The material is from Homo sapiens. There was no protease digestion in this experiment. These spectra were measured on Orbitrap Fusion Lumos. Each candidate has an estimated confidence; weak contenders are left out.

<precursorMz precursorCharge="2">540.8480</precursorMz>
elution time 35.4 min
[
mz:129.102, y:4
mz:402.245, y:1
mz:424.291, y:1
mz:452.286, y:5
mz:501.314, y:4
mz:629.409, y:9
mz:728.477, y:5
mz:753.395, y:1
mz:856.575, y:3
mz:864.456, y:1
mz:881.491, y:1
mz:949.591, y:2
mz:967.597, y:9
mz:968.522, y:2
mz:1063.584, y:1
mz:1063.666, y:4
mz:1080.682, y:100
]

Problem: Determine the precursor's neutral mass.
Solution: The m/z less the proton mass (1.00728), all multiplied by 2, is 1079.681 Da.

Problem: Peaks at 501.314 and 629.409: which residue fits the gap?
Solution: Between the peaks lies a gap of 128.095, matching lysine (K), for which the residue mass is 128.095.

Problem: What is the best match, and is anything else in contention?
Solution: [Gln->pyro-Glu]-QLKVKVNRL (0.99)

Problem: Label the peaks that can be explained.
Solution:
402.245: y3+
424.291: a4+
452.286: b4+
501.314: y4+
629.409: y5+
728.477: y6+
856.575: y7+
949.591: b8+
1080.682: precursor+

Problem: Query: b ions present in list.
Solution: b4 and b8.